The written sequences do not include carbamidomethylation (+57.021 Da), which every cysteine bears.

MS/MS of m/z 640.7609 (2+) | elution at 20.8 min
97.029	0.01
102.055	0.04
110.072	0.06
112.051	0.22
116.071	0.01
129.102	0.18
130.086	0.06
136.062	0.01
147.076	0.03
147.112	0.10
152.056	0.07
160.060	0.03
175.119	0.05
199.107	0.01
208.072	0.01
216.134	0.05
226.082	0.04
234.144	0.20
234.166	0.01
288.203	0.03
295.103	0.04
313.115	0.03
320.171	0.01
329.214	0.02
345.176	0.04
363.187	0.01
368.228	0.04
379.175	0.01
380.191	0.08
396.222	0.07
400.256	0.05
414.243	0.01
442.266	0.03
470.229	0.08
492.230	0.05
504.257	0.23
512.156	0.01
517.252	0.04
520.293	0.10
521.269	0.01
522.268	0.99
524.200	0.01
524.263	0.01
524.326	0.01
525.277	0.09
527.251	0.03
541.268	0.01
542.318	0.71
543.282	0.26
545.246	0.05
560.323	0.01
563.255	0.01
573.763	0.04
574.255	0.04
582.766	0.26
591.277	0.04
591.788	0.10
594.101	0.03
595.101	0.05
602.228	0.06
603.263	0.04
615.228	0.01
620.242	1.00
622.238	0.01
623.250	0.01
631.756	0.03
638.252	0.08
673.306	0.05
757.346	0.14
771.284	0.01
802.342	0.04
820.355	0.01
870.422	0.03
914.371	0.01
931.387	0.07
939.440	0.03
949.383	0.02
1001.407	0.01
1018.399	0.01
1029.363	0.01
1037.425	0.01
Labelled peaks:
m/z 147.11: y1 +K
m/z 234.14: y2 +S
m/z 363.19: y3 +E
m/z 492.23: y4 +E
m/z 757.35: y6 +HQ
m/z 379.18: y6^2
m/z 870.42: y7 +L
m/z 1037.43: y8 +S(+79.97)
m/z 129.10: y1-H2O
m/z 130.09: y1-NH3
m/z 216.13: y2-H2O
m/z 345.18: y3-H2O
m/z 603.26: y5-NH3
m/z 939.44: y8-H3PO4
m/z 470.23: y8-H3PO4^2
m/z 527.25: y9-H3PO4^2
m/z 226.08: b2-H2O
m/z 313.12: b3-H3PO4
m/z 563.26: b5-H3PO4
m/z 771.28: b6-H2O
m/z 820.36: b7-H3PO4
m/z 1029.36: b8-H2O
m/z 102.06: a1
m/z 631.76: p-H2O^2
m/z 110.07: imm. H
Candidates:
1) ENS(+79.97)LHQEESK (99%)
Mass error: -0.7 ppm | Share of listed intensity explained: 20% | Backbone bonds with an ion: 7 of 9 | Neutral mass: 1279.507 Da | Order taken from the database: E1-N2, H5-Q6

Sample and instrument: The study covers Macaca mulatta and Rattus norvegicus. Conditions of this sample: material: dorsolateral prefrontal cortex; time: 25.3 years of age; age group: aged; extract: heat-stable fraction, TiO2 phosphopeptide enrichment. The protease used was trypsin. The experiment used Q Exactive as its mass spectrometer.